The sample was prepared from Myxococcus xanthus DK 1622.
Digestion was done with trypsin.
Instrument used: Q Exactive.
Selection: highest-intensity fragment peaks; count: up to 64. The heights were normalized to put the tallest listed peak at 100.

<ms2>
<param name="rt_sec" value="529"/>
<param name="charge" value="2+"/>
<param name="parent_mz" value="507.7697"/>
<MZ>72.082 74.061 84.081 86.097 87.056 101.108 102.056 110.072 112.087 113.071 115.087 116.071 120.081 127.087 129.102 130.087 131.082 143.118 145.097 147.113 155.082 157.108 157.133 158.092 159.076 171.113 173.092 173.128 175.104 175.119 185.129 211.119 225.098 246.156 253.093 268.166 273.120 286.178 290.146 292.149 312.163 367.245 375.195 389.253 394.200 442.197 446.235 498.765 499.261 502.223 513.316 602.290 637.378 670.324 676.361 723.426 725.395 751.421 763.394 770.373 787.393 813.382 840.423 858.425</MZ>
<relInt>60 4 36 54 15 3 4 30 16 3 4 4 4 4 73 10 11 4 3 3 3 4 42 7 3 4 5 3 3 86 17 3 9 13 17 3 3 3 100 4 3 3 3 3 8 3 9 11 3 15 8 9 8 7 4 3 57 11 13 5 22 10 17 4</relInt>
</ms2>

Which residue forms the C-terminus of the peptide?
Arginine (R).

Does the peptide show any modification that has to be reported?
Negative.

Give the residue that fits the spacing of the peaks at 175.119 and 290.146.
The spacing comes out at 115.027. That corresponds to aspartate (D), residue mass 115.027.

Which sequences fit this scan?
1. ALTARPDDR, 0.98

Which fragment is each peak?
175.119 (y1), 290.146 (y2), 502.223 (y4), 185.129 (b2), 286.178 (b3), 513.316 (b5), 725.395 (b7), 840.423 (b8), 157.108 (y1-H2O), 158.092 (y1-NH3), 273.120 (y2-NH3), 813.382 (y7-NH3), 268.166 (b3-H2O), 157.133 (a2), 498.765 (prec-H2O++), 499.261 (prec-NH3++), 145.097 (internal TA-CO), 155.082 (internal TA-H2O), 173.092 (internal TA), 74.061 (T immonium), 86.097 (L/I immonium), 112.087 (R-NH3 immonium)
Probably mixed in: RPLVGNNVSHANNK, 3+, precursor 507.28. Ions: 147.113 (y1), 367.245 (b3), 446.235 (y4), 637.378 (b6), 670.324 (y6), 751.421 (b7)